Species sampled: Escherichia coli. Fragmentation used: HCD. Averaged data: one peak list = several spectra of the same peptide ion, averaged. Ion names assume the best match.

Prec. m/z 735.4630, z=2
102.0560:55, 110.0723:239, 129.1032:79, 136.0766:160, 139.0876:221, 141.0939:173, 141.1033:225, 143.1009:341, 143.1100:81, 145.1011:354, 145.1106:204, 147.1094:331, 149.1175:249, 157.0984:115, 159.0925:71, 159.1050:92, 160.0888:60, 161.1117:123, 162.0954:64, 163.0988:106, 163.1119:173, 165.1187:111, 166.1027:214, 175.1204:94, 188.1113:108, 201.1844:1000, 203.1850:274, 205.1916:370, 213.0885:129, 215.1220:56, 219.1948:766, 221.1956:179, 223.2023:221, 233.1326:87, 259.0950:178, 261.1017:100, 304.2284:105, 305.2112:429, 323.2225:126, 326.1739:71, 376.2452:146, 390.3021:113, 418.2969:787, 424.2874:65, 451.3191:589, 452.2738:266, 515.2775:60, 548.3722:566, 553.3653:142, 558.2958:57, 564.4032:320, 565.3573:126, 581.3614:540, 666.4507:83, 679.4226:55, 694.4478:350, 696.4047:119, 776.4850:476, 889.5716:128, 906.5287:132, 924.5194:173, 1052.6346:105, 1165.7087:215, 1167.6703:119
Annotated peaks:
451.3191,y1 +K[iTRAQ8plex]
564.4032,y2 +I
679.4226,y3 +D
776.4850,y4 +P
889.5716,y5 +L
1052.6346,y6 +Y
418.2969,b1 +[iTRAQ8plex]-L
581.3614,b2 +Y
694.4478,b3 +L
906.5287,b5 +PD
390.3021,a1
553.3653,a2
666.4507,a3
326.1739,LPD internal
136.0766,Imm-Y
305.2112,cleaved tag
Best candidate: [iTRAQ8plex]-LYLPDIK[iTRAQ8plex]
Conf.: firm
Alternative assignments: none found
Modified residues: an iTRAQ 8-plex tag on the N-terminus and an iTRAQ 8-plex tag on K7; Chemical formula: C56[13C]14H116N14[15N]2O17; Theoretical neutral mass: 1468.9115 Da; Explained intensity: 32%; Source protein: DNA polymerase I (polA, P00582); Position in protein: 823-829; Species: Escherichia coli; Order not fixed by the main ion series: none